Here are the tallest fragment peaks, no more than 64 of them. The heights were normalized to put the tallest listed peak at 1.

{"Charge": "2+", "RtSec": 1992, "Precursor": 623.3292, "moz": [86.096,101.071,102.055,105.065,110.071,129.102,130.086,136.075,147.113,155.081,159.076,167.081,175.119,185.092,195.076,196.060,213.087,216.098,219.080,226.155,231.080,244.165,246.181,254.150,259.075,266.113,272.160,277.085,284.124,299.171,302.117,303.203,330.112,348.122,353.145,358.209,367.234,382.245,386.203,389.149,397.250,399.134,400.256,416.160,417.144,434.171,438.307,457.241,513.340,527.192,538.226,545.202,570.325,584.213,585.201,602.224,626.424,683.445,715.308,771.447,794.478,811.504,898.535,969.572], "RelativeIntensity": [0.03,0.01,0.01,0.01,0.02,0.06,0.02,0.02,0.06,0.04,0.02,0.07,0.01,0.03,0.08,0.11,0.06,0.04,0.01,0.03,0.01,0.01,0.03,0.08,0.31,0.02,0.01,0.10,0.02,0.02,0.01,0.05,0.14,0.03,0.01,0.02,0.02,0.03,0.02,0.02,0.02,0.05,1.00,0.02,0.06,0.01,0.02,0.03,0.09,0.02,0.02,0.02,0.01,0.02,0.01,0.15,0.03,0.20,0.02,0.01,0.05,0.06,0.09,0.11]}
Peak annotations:
mz,ion
147.113,y1 +K
246.181,y2 +V
303.203,y3 +G
400.256,y4 +P
513.340,y5 +I
626.424,y6 +L
683.445,y7 +G
811.504,y8 +Q
898.535,y9 +S
969.572,y10 +A
277.085,b2 +EM[Oxidation]
348.122,b3 +A
129.102,y1-H2O
130.086,y1-NH3
382.245,y4-H2O
794.478,y8-NH3
213.087,b2-CH4SO
259.075,b2-H2O
284.124,b3-CH4SO
330.112,b3-H2O
417.144,b4-H2O
545.202,b5-H2O
602.224,b6-H2O
715.308,b7-H2O
102.055,a1
155.081,int(PG)
159.076,int(AS)
216.098,int(SQ)
219.080,int(M[Oxidation]A)
254.150,int(PGV)
299.171,int(QGL)
367.234,int(IPGV)
386.203,int(SQGL)
434.171,int(M[Oxidation]ASQ)
86.096,imm L/I
101.071,imm Q
Assignment: EM[Oxidation]ASQGLIPGVK
Confidence: high
Next best: none in contention
Calculated mass: 1244.6435 Da
Protein: Small ribosomal subunit protein uS14 (rpsN, A0A0H5B884)
Organism: Prevotella intermedia
Precursor neutral mass: 1244.644 Da

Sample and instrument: The material is from Prevotella intermedia ATCC 25611 = DSM 20706. Sample conditions: strain: ATCC 25611; medium: brain-heart infusion and tryptic soy broth with hemin, vitamin K and cysteine; time: 24 h growth. Digestion of the proteins employed trypsin. Measured on Orbitrap Fusion Lumos.